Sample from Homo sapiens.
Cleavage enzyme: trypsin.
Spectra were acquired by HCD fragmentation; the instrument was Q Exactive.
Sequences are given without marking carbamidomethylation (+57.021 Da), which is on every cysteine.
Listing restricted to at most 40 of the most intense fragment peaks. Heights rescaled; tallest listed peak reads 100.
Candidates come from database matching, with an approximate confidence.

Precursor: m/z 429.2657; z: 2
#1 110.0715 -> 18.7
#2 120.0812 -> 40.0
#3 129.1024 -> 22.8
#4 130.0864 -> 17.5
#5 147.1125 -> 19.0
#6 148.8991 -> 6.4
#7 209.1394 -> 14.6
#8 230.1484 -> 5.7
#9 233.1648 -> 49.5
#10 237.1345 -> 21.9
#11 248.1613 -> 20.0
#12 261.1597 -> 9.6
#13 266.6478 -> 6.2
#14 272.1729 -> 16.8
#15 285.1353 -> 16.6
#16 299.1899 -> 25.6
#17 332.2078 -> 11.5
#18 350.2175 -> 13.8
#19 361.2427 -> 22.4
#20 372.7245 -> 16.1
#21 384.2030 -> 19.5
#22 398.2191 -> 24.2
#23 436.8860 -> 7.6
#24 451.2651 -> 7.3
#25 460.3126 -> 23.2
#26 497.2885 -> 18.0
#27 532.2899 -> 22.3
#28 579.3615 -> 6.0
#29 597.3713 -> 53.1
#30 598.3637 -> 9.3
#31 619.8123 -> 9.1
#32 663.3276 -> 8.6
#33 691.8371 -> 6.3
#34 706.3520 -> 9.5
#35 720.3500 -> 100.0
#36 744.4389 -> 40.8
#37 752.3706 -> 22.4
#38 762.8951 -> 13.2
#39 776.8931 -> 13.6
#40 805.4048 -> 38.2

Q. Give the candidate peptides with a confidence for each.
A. IFHVLTK
Confidence: 99%

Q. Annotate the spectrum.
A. y5 597.3713 | a2 233.1648 | y6 744.4389 | F immonium 120.0812 | y5^2 299.1899 | b3 398.2191 | y4 460.3126 | y1-H2O 129.1024 | y3 361.2427 | internal HV 237.1345 | y2 248.1613 | internal FHV 384.2030 | y1 147.1125 | H immonium 110.0715 | b4 497.2885 | y1-NH3 130.0864 | internal FH 285.1353 | y6^2 372.7245 | internal HV-CO 209.1394 | internal HVL 350.2175 | b2 261.1597 | internal HVLT 451.2651 | y5-H2O 579.3615 | y2-H2O 230.1484

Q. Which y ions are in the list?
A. y1, y2, y3, y4, y5 and y6.